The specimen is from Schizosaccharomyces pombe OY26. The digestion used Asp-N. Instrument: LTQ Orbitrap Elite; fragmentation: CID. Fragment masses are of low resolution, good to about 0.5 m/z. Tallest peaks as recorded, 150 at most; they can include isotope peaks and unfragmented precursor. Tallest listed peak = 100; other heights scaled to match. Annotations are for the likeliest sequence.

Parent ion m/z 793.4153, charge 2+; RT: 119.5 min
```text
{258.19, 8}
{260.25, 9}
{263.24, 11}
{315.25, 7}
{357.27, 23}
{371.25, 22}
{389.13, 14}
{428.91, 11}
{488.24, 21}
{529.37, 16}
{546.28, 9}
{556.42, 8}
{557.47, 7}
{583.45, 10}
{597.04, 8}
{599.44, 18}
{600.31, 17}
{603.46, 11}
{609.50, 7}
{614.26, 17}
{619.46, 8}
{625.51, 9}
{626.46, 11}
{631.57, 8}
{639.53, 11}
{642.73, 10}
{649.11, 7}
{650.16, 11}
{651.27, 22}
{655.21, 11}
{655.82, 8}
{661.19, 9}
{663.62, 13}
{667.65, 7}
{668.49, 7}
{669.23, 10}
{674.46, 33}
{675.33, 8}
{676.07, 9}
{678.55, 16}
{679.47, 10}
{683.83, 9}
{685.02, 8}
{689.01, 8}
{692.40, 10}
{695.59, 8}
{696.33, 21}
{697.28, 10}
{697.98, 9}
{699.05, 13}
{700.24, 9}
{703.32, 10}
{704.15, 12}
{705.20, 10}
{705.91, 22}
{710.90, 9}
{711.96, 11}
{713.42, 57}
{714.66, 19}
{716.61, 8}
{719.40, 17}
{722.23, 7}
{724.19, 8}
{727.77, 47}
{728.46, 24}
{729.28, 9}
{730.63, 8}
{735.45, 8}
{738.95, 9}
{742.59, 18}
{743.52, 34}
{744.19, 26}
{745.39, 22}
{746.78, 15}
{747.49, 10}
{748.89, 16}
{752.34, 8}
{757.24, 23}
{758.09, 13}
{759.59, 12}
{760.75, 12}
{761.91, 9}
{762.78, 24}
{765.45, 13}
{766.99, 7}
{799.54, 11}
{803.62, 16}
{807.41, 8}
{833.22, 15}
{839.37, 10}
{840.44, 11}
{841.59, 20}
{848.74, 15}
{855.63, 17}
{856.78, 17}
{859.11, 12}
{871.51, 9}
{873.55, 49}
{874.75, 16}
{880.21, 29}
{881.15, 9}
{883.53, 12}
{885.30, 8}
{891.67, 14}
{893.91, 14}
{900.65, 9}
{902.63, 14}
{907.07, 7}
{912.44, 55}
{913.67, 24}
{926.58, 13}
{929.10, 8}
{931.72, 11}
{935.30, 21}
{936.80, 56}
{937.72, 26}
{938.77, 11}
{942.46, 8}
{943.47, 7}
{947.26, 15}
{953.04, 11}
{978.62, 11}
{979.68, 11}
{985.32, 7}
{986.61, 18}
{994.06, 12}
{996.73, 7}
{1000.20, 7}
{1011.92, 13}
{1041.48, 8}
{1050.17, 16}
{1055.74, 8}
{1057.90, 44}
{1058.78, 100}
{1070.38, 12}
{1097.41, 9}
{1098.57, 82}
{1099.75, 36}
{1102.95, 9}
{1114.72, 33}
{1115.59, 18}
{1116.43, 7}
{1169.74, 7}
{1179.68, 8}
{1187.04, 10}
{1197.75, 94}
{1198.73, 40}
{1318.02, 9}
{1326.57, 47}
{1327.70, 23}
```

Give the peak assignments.
a3 = 258.19, y2 = 260.25, y3 = 389.13, y4 = 488.24, b5 = 529.37, y5 = 674.46, y5 13C = 675.33, b7-H2O = 695.59, b7-NH3 = 696.33, b7-NH3 13C = 697.28, b7 = 713.42, b8 = 841.59, y7 = 873.55, b9 = 912.44, y8 = 986.61, y9 = 1057.90, b10 = 1098.57, b10 13C = 1099.75, b11-H2O = 1179.68, b11 = 1197.75, b11 13C = 1198.73, b12 = 1326.57, b12 13C = 1327.70

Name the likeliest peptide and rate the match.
{"DAVNEALKAWVEQI": "near certain"}

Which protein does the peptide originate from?
Tryptophan synthase (trp2, O13831), residues 462 to 475.